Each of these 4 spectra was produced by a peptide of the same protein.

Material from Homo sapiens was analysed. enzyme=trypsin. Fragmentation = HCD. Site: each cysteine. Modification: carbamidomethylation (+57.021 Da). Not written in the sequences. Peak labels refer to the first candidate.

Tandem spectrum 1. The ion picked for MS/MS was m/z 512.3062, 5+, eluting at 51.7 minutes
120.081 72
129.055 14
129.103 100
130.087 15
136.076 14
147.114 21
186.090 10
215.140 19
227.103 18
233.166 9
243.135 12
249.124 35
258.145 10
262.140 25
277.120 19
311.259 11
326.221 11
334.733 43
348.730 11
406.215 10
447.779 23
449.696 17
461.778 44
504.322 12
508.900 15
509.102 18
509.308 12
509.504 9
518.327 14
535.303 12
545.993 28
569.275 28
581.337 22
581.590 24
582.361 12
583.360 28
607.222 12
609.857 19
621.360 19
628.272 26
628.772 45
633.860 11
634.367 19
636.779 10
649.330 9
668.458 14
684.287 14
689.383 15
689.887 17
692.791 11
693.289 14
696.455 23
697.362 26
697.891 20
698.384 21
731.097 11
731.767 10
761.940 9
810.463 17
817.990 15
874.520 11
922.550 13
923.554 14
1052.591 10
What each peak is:
147.114,y1 +K
406.215,y3 +MQ
569.275,y4 +Y
697.362,y5 +K
810.463,y6 +L
923.554,y7 +I
1052.591,y8 +E
633.860,y10(2+) +TL
697.891,y11(2+) +Q
761.940,y12(2+) +K
545.993,y13(3+) +I
621.360,y15(3+) +PE
583.360,b5
696.455,b6 +I
348.730,b6(2+)
922.550,b8 +PE
461.778,b8(2+)
518.327,b9(2+) +I
582.361,b10(2+) +K
817.990,b14(2+)
874.520,b15(2+) +I
129.103,y1-H2O
130.087,y1-NH3
258.145,y2-NH3
689.383,y11-NH3(2+)
509.308,b9-H2O(2+)
668.458,a6
508.900,precursor-NH3(5+)
136.076,imm Y
509.102,precursor-NH3(5+)+i
689.887,y11-NH3(2+)+i
Candidate: RLKGQIPEIKQTLEILKYMQK - secure, 99%

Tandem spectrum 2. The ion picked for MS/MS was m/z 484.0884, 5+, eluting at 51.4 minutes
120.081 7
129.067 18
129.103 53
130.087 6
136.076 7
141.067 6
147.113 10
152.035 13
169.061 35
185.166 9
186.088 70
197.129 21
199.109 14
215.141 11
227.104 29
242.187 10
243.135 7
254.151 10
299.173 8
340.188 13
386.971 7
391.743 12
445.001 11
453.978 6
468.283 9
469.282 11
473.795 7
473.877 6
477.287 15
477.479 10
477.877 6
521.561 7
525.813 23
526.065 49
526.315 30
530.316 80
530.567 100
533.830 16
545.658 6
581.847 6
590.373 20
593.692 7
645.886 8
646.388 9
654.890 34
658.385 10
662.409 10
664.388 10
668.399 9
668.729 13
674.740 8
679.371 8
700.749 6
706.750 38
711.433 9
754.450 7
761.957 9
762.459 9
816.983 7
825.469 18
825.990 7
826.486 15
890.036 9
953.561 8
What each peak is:
147.113,y1 +K
662.409,y5
825.469,y6 +Y
953.561,y7 +K
477.287,y7(2+)
533.830,y8(2+) +L
590.373,y9(2+) +I
654.890,y10(2+) +E
711.433,y11(2+) +L
761.957,y12(2+) +T
825.990,y13(2+) +Q
890.036,y14(2+) +K
593.692,y14(3+)
706.750,y17(3+) +PEI
186.088,b2 +GQ
299.173,b3 +I
129.103,y1-H2O
130.087,y1-NH3
581.847,y9-NH3(2+)
645.886,y10-H2O(2+)
646.388,y10-NH3(2+)
816.983,y13-H2O(2+)
169.061,b2-NH3
340.188,internal-IPE
468.283,internal-PEIK
136.076,imm Y
762.459,y12(2+)+i
Candidate: GQIPEIKQTLEILKYMQKKK - secure, 99%

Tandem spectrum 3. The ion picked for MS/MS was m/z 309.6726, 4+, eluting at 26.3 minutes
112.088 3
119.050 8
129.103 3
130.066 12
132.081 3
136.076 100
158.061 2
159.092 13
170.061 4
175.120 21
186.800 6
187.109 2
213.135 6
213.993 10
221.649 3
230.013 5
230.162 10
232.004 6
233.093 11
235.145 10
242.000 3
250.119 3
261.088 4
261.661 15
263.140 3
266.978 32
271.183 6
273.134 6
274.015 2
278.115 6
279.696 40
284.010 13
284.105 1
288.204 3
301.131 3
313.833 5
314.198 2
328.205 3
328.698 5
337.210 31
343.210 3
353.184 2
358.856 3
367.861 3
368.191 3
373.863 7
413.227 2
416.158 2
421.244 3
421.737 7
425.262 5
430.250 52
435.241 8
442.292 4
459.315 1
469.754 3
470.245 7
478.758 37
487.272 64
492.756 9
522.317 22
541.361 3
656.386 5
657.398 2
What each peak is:
175.120,y1 +R
459.315,y3 +KR
230.162,y3(2+)
279.696,y4(2+) +V
186.800,y4(3+)
337.210,y5(2+) +D
430.250,y6(2+) +W
487.272,y7(2+) +N
263.140,b2 +VY
314.198,y2-NH3
442.292,y3-NH3
221.649,y3-NH3(2+)
541.361,y4-NH3
271.183,y4-NH3(2+)
656.386,y5-NH3
328.205,y5-H2O(2+)
328.698,y5-NH3(2+)
421.244,y6-H2O(2+)
421.737,y6-NH3(2+)
478.758,y7-NH3(2+)
235.145,a2
250.119,internal-YN-CO
273.134,internal-NW-CO
278.115,internal-YN
301.131,internal-NW
416.158,internal-NWD
112.088,imm R-NH3
136.076,imm Y
159.092,imm W
Candidate: VYNWDVKRR - secure, 99%

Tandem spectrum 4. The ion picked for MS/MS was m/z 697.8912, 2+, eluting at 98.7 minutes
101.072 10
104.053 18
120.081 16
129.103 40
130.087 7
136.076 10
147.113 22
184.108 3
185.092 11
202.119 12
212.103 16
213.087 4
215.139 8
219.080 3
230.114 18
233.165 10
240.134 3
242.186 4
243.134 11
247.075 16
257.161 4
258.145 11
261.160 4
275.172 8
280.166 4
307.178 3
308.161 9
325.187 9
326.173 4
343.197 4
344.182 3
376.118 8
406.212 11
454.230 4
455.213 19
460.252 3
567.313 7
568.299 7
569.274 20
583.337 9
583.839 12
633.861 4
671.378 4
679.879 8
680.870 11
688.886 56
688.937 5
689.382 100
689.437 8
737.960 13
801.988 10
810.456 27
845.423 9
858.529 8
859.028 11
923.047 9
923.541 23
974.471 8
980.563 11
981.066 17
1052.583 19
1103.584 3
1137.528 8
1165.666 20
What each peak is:
147.113,y1 +K
275.172,y2 +Q
406.212,y3 +M
569.274,y4 +Y
810.456,y6 +LK
923.541,y7 +I
1052.583,y8 +E
1165.666,y9 +L
583.337,y9(2+)
633.861,y10(2+) +T
230.114,b2 +QT
343.197,b3 +L
129.103,y1-H2O
130.087,y1-NH3
257.161,y2-H2O
258.145,y2-NH3
212.103,b2-H2O
213.087,b2-NH3
325.187,b3-H2O
326.173,b3-NH3
454.230,b4-H2O
455.213,b4-NH3
567.313,b5-H2O
568.299,b5-NH3
1103.584,b9-NH3
101.072,a1
202.119,a2
688.886,precursor-H2O(2+)
689.382,precursor-NH3(2+)
215.139,internal-TL
242.186,internal-LK
243.134,internal-LE
344.182,internal-TLE
104.053,imm M
136.076,imm Y
583.839,y9(2+)+i
Candidate: QTLEILKYMQK - secure, 99%

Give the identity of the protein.
Prefoldin subunit 3 (VBP1, P61758).

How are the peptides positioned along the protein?
RLKGQIPEIKQTLEILKYMQK (73-93), GQIPEIKQTLEILKYMQKKK (76-95), QTLEILKYMQK (83-93), VYNWDVKRR (179-187).

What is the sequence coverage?
Of 197 residues, they cover 32 (16%).